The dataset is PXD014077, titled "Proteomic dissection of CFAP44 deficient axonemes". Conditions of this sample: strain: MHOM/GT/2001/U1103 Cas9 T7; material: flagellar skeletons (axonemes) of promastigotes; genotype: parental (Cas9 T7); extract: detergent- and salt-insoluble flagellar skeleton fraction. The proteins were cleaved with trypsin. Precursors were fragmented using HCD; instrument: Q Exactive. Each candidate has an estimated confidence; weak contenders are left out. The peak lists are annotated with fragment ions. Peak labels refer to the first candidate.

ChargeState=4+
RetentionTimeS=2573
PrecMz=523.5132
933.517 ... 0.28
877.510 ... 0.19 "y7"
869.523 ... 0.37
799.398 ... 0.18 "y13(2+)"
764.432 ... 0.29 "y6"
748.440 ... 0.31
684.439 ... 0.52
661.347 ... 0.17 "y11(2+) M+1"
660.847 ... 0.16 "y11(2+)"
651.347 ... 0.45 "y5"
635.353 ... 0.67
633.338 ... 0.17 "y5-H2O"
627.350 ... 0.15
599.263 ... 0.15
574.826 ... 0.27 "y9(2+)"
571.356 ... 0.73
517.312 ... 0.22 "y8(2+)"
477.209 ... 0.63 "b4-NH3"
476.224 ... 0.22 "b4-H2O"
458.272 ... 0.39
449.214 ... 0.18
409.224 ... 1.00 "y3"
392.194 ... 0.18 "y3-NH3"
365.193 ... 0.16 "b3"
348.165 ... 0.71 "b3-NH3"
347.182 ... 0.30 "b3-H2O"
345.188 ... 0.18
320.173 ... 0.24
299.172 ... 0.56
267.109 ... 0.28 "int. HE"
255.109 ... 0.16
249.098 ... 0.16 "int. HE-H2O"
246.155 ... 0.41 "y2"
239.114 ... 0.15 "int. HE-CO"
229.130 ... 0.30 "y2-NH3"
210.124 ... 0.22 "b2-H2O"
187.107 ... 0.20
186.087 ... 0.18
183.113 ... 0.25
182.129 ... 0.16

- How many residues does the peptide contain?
  Its length is 17 residues.

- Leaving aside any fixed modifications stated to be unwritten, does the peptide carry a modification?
  No reportable modification.

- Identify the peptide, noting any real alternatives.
  QVHEYNGDDRIIEIYAR
Estimated confidence: 99%

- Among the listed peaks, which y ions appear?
  y2, y3, y5, y6, y7, y8, y9, y11 and y13.

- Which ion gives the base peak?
  Peak m/z 409.224 -> y3: the last 3 residues (YAR), charge 1+.

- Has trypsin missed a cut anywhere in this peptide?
  n = 1; after R10.